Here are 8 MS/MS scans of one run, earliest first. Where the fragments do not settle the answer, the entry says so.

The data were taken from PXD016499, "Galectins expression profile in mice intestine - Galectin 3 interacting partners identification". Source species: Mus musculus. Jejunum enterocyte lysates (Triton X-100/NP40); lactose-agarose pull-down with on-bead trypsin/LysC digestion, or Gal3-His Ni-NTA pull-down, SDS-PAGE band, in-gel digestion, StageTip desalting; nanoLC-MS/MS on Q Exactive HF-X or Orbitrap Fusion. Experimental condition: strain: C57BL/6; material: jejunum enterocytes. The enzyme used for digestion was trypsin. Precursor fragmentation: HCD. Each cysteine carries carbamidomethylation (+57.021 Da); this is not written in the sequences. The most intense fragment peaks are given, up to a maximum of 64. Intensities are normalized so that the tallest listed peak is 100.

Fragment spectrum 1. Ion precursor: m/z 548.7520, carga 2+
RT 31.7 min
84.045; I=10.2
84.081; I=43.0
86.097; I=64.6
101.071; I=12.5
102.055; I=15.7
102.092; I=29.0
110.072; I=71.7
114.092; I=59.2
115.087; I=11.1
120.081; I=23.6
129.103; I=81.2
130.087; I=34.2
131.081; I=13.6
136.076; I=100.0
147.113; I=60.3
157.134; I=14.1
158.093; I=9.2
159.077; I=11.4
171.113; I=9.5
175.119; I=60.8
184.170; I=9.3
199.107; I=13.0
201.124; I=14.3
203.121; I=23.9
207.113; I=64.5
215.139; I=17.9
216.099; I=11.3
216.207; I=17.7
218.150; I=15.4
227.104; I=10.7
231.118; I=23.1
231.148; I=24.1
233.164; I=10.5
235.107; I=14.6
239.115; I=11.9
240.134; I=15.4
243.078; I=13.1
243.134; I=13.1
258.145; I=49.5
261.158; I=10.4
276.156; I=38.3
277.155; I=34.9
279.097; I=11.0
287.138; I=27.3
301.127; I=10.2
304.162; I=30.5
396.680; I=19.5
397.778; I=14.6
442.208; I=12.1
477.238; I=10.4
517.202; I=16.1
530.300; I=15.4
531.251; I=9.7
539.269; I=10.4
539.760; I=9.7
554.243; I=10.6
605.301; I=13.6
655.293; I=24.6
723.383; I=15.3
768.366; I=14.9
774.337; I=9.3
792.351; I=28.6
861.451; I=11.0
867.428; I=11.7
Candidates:
  (+42.01)-VYHTYDEK (prob. 90%)
PTMs: acetylation on the N-terminus; Neutral mass: 1095.489 Da
Matched peaks:
mz,ion
84.045,E-H2O immonium
84.081,K-NH3 immonium
102.055,E immonium
110.072,H immonium
114.092,a1
129.103,y1-H2O
130.087,y1-NH3
136.076,Y immonium
147.113,y1
258.145,y2-H2O
276.156,y2
277.155,a2
287.138,b2-H2O
396.680,y6++
442.208,b3
517.202,internal HTYD
554.243,y4
655.293,y5
774.337,y6-H2O
792.351,y6

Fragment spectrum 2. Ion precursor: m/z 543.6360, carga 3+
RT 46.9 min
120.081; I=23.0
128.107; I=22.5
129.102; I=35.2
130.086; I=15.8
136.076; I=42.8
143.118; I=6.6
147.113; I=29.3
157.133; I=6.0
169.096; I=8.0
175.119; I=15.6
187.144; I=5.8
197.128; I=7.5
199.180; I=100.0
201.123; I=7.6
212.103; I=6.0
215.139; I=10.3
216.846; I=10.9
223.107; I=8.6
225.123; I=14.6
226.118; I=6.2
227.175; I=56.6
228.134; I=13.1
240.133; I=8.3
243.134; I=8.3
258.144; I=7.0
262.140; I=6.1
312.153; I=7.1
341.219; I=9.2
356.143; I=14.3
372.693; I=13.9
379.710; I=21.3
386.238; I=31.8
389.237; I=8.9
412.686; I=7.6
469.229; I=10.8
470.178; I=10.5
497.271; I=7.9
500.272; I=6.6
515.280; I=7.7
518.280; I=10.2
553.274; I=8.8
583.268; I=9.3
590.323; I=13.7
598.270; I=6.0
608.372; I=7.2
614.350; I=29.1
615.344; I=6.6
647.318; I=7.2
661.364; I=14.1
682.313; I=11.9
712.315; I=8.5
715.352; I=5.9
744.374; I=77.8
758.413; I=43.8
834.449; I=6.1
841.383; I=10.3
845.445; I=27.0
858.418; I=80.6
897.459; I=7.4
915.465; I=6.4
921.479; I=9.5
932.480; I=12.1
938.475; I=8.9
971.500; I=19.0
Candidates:
  ELKAAISDSVVEPAAK with an M+1 precursor (prob. 90%)
PTMs: none; Neutral mass: 1627.886 Da (M+1 peak)
Matched peaks:
mz,ion
129.102,y1-H2O
130.086,y1-NH3
147.113,y1
201.123,y2-NH3
215.139,a2
225.123,b2-H2O
243.134,b2
258.144,y5++
386.238,y4
497.271,y5-H2O
515.280,y5
608.372,b6-H2O
614.350,y6
897.459,b9-H2O
915.465,b9

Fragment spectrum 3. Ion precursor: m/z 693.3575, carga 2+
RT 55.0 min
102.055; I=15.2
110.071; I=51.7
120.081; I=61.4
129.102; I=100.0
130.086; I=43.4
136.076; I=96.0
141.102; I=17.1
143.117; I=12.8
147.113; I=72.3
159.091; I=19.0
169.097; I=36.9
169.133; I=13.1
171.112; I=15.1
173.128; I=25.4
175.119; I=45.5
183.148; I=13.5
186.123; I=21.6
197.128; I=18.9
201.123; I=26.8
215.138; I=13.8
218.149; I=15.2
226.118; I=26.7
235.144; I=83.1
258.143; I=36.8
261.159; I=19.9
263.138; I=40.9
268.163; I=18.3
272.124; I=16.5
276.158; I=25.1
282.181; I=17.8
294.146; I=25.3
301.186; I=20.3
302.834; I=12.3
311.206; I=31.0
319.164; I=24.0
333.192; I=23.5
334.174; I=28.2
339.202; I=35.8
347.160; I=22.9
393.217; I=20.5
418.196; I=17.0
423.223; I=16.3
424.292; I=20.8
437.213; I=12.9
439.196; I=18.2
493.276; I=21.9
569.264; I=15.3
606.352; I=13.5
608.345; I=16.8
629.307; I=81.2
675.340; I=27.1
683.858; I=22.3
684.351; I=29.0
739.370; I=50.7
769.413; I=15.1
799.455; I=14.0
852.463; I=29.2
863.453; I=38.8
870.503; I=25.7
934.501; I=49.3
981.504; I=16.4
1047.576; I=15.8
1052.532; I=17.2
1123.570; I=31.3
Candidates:
  YVAAELGLDH(+15.99)PGK (prob. 70%)
  other (prob. 30%)
Neutral mass: 1384.700 Da
Matched peaks:
mz,ion
102.055,E immonium
110.071,H immonium
129.102,y1-H2O
130.086,y1-NH3
136.076,Y immonium
147.113,y1
186.123,y2-H2O
235.144,a2
263.138,b2
272.124,internal AAE
301.186,y3
334.174,b3
437.213,y4-NH3
569.264,y5
684.351,parent-H2O++
739.370,y7
852.463,y8
981.504,y9
1052.532,y10
1123.570,y11

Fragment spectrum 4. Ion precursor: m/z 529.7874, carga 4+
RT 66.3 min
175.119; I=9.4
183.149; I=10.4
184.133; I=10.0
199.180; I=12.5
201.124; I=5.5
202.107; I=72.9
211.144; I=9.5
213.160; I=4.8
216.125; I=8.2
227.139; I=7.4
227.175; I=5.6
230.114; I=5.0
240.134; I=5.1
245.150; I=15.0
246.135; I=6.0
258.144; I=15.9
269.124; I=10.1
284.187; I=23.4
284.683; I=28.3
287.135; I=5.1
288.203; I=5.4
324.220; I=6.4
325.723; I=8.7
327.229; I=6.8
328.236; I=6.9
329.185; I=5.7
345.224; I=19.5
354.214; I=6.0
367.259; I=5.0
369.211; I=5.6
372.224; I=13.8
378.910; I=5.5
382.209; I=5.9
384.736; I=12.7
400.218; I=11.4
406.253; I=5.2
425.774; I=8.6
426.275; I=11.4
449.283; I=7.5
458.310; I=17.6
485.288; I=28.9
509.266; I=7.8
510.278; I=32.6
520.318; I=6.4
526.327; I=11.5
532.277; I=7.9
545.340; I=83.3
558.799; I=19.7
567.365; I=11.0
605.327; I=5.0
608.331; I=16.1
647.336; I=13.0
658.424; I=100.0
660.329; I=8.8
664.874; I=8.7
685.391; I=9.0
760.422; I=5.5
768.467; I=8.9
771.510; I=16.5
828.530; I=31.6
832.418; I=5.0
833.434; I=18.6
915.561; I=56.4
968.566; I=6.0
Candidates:
  GAPISAYQIVVEQLHPHRT (prob. 90%)
PTMs: none; Neutral mass: 2115.120 Da; Specificity: one end was not made by the enzyme
Matched peaks:
mz,ion
509.266,y8++
510.278,y4
558.799,y9++
608.331,y10++
647.336,y5
660.329,b7
664.874,y11++
760.422,y6

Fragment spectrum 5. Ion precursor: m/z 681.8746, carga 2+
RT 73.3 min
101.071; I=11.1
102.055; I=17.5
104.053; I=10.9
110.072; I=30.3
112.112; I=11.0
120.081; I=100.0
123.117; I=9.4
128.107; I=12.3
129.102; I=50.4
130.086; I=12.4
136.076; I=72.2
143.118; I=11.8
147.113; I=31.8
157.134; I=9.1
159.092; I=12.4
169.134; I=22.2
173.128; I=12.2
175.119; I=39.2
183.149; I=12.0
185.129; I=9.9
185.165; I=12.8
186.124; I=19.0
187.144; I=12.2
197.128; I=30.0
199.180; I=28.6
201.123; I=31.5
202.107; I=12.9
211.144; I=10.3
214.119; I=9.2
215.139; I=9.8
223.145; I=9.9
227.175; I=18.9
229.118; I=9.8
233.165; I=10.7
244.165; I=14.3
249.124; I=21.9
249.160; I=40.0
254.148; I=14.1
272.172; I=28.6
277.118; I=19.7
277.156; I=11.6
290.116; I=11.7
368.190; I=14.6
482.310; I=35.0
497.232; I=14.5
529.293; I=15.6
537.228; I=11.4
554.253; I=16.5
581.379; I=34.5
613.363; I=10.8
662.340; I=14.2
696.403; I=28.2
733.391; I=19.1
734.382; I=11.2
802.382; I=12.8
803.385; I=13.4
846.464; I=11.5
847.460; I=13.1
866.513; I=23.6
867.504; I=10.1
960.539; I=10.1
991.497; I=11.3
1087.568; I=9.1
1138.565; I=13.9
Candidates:
  (+26.02)-IGGNEGIDVPIPR (prob. 90%)
PTMs: an acetaldehyde adduct on the N-terminus; Neutral mass: 1361.735 Da
Matched peaks:
mz,ion
102.055,E immonium
112.112,a1
169.134,a2
175.119,y1
197.128,b2
254.148,b3
272.172,y2
368.190,b4
482.310,y4
497.232,b5
537.228,b6-NH3
554.253,b6
581.379,y5
696.403,y6
866.513,y8

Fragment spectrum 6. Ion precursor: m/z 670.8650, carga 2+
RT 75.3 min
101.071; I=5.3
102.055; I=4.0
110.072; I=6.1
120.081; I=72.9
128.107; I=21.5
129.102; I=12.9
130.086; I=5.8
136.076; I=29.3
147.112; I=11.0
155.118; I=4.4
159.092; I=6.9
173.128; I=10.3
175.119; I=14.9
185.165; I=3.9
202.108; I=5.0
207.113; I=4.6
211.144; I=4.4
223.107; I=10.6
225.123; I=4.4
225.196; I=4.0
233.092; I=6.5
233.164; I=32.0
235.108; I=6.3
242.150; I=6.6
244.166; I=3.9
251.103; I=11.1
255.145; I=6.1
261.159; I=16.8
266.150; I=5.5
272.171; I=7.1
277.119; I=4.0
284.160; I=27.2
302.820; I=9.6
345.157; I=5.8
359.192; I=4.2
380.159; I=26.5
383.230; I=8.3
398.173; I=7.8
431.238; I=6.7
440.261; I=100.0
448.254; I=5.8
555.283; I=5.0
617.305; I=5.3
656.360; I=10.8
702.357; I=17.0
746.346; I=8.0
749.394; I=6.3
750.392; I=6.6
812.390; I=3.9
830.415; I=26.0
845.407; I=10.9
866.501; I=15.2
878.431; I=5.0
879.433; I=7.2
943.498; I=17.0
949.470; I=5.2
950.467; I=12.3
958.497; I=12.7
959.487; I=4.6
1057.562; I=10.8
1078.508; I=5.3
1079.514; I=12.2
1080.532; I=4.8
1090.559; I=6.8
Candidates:
  (+42.01)-IQVLVEADHFK (prob. 85%)
  other (prob. 15%)
PTMs: acetylation on the N-terminus; Neutral mass: 1339.715 Da
Matched peaks:
mz,ion
101.071,Q immonium
102.055,E immonium
110.072,H immonium
120.081,F immonium
128.107,a1
129.102,y1-H2O
130.086,y1-NH3
147.112,y1
266.150,b2-H2O
284.160,b2
383.230,b3
431.238,y3
617.305,y5
746.346,y6
845.407,y7
958.497,y8
1057.562,y9

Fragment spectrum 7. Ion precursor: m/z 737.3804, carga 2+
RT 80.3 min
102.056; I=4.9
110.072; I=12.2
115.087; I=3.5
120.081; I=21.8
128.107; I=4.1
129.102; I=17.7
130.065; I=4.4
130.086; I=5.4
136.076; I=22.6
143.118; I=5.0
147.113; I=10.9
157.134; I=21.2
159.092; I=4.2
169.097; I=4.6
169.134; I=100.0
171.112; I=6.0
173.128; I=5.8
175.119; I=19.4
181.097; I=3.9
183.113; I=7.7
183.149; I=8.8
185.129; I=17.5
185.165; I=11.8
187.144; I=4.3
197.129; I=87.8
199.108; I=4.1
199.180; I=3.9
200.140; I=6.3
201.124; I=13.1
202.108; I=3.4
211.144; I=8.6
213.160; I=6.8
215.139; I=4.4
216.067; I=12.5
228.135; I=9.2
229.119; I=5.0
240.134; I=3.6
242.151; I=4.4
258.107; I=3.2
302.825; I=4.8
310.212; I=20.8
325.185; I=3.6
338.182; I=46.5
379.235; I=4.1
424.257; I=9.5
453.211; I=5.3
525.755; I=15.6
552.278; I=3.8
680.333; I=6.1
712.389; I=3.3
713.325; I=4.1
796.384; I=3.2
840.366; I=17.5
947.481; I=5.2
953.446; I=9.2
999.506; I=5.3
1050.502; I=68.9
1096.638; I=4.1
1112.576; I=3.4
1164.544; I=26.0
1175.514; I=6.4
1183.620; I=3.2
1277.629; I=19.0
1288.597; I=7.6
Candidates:
  (+26.02)-AVLNPLCQVDYR (prob. 80%)
  other (prob. 20%)
Neutral mass: 1472.746 Da
Matched peaks:
mz,ion
136.076,Y immonium
169.134,a2
175.119,y1
183.149,internal PL-CO
185.165,internal VL-CO
197.129,b2
200.140,internal LN-CO
211.144,internal PL
213.160,internal VL
228.135,internal LN
310.212,b3
325.185,internal LNP
338.182,y2
424.257,b4
453.211,y3
525.755,y8++
552.278,y4
680.333,y5
713.325,internal PLCQVD
840.366,y6
953.446,y7
1050.502,y8
1164.544,y9
1277.629,y10

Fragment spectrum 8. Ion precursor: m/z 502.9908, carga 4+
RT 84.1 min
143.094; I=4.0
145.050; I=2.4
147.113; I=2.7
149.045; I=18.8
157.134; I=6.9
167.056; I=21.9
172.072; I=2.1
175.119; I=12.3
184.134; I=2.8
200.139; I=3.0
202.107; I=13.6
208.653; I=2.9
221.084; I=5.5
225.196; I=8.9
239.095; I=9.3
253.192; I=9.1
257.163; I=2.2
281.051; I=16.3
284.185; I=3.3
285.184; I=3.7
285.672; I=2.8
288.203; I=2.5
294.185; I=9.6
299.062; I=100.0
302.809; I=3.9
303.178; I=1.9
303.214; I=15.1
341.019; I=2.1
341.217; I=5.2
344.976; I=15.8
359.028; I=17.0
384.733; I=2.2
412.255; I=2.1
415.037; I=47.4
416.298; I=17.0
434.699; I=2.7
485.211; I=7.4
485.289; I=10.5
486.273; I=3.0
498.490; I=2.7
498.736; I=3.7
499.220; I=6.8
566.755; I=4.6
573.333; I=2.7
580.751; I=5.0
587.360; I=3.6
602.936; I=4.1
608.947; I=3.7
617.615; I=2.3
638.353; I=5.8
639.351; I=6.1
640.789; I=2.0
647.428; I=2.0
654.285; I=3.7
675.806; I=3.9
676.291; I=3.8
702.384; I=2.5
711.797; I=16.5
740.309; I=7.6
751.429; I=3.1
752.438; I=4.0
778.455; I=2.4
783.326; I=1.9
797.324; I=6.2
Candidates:
  ALEQFLQEYFDGNLKR, carrying a calcium ion in place of two protons (+37.947 Da) at an undetermined site (prob. 40%)
  other (prob. 60%)
Neutral mass: 2007.934 Da
Matched peaks:
mz,ion
157.134,a2
175.119,y1
200.139,y3-NH3++
208.653,y3++
257.163,y4-NH3++
285.672,y5-NH3++
294.185,y5++
303.214,y2
416.298,y3
498.490,parent-H2O++++
498.736,parent-NH3++++
587.360,y5
608.947,y14+++
654.285,y10++
702.384,b6